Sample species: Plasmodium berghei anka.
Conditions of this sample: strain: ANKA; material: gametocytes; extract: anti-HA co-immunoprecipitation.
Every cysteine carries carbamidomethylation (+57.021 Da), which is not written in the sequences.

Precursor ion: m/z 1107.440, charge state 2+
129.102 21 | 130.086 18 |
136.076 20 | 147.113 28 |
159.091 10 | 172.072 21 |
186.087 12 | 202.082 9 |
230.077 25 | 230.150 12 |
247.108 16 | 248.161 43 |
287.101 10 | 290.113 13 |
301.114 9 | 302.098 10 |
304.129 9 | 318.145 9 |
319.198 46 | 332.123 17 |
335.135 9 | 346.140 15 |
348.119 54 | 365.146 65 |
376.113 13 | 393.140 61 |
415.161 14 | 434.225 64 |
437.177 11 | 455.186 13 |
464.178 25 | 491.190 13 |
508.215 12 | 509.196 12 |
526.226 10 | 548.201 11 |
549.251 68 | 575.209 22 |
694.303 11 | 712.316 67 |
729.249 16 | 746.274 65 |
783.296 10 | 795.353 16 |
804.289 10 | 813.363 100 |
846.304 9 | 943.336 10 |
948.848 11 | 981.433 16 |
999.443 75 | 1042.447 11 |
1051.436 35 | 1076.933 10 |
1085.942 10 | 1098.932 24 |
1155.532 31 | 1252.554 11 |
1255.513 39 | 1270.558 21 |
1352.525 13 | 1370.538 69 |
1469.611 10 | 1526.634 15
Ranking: {"Q[Deamidated]Y[Phospho]AN[Deamidated]DNGVDGVWTYDDATK": "65%", "QYAN[Deamidated]DNGVDGVWT[Phospho]YDDATK as its M+1 isotope": "25%", "Q[Deamidated]YANDNGVDGVWT[Phospho]YDDATK as its M+1 isotope": "5%"}
Neutral mass: 2212.865 Da
Peak annotations (first sequence):
ion	m/z
y1+	147.113
y2+	248.161
y3+	319.198
y4+	434.225
y5+	549.251
y6+	712.316
y7+	813.363
y8+	999.443
y10+	1155.532
y11+	1270.558
y1-H2O+	129.102
y1-NH3+	130.086
y2-H2O+	230.150
y6-H2O+	694.303
y7-H2O+	795.353
y8-H2O+	981.433
y11-H2O+	1252.554
internal NG	172.072
internal DN-CO	202.082
internal DN	230.077
internal DNG	287.101
internal AN[Deamidated]D	302.098
Y immonium	136.076
W immonium	159.091